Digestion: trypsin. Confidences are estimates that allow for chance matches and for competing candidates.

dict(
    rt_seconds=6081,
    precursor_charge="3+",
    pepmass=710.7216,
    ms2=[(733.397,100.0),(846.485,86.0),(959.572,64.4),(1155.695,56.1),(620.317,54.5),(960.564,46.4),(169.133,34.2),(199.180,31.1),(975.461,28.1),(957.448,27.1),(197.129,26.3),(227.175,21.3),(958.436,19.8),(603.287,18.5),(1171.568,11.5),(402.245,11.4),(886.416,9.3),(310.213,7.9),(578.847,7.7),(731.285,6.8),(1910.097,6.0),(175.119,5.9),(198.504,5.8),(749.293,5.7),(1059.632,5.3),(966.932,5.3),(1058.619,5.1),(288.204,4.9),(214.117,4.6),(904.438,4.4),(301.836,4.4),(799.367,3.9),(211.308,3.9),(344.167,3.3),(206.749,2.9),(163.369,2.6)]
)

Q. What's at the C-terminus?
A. That is arginine (R).

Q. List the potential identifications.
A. LLTGTSDDTAPVILLW(diox)NLR
Certainty: 90%

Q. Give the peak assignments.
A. 169.133: PV-28 internal, 175.119: y1, 197.129: PV internal, 199.180: a2, 227.175: b2, 288.204: y2, 310.213: b3-18, 402.245: y3, 603.287: y4-17, 620.317: y4, 733.397: y5, 846.485: y6, 886.416: b9-18, 904.438: b9, 957.448: b10-18, 959.572: y7, 975.461: b10, 1058.619: y8, 1155.695: y9, 1171.568: b12

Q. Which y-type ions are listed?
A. y1, y2, y3, y4, y5, y6, y7, y8 and y9.